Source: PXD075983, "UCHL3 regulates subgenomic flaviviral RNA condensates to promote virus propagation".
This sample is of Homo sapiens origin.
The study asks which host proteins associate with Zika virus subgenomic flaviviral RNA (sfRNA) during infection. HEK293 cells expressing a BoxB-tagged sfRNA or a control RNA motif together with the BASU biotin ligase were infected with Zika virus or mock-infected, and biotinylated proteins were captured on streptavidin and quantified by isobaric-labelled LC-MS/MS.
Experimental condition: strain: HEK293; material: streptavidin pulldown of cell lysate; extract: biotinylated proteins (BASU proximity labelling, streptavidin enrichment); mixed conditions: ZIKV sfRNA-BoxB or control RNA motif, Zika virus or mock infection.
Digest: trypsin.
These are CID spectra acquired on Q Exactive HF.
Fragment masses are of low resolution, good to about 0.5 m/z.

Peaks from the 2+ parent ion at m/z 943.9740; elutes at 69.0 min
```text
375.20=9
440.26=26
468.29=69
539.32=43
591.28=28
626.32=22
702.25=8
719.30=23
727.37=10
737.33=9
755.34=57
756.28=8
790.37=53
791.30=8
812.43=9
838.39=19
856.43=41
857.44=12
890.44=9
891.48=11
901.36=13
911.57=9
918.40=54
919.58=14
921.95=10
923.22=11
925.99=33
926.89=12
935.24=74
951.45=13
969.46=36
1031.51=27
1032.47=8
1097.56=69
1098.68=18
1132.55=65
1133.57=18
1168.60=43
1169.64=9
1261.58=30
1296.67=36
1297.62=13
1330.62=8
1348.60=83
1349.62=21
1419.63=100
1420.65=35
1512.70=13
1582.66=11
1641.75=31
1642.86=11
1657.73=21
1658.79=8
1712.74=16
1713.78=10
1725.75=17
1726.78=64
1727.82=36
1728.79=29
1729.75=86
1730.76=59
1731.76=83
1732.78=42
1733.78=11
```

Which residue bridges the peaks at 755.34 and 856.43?
For a gap of 101.09, the match is threonine (T), with residue mass 101.05.

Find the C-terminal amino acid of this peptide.
Arginine, i.e. R.

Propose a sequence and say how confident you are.
(+304.21)-YASETLQAQSEEAR (very high, 99%)

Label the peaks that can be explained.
{"375.20": "y3", "591.28": "y5", "719.30": "y6", "790.37": "y7", "918.40": "y8", "1031.51": "y9", "1132.55": "y10", "1261.58": "y11", "1348.60": "y12", "1419.63": "y13", "468.29": "b1", "539.32": "b2", "626.32": "b3", "755.34": "b4", "856.43": "b5", "969.46": "b6", "1097.56": "b7", "1168.60": "b8", "1296.67": "b9", "1512.70": "b11", "1641.75": "b12", "1712.74": "b13", "702.25": "y6-NH3", "901.36": "y8-NH3", "1330.62": "y12-H2O", "737.33": "b4-H2O", "838.39": "b5-H2O", "951.45": "b6-H2O", "440.26": "a1", "727.37": "a4", "935.24": "parent-H2O²⁺", "756.28": "b4+i", "791.30": "y7+i", "857.44": "b5+i", "919.58": "y8+i", "1032.47": "y9+i", "1098.68": "b7+i", "1133.57": "y10+i", "1169.64": "b8+i", "1297.62": "b9+i", "1349.62": "y12+i", "1420.65": "y13+i", "1642.86": "b12+i", "1713.78": "b13+i"}

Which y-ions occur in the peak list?
y3, y5, y6, y7, y8, y9, y10, y11, y12 and y13.

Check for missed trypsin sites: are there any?
None were missed.

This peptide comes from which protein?
Pre-mRNA-splicing factor ISY1 homolog (ISY1, Q9ULR0), residues 267 to 280.